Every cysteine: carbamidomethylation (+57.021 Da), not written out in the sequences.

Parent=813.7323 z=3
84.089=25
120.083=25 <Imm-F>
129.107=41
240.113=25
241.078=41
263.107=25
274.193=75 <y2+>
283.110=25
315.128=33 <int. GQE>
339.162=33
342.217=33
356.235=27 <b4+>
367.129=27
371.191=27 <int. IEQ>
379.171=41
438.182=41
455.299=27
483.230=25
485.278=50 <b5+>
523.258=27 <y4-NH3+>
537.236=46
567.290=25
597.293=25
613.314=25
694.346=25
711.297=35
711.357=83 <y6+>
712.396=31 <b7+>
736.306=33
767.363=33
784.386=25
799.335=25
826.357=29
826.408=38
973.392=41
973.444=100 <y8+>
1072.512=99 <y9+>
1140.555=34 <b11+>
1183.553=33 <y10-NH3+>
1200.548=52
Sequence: GGKIEQVNGQEVQVFDNGHEVR, probability 90%
Modifications: none
Calculated monoisotopic mass: 2438.1938 Da
Mass error: -7.7 ppm
Matched intensity: 43%
Bond coverage: 8 of 21
Precursor neutral mass: 2438.175 Da

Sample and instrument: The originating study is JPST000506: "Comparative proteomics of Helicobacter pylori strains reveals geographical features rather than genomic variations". Recorded for this sample: organism: Helicobacter pylori. Proteins were proteolysed with trypsin.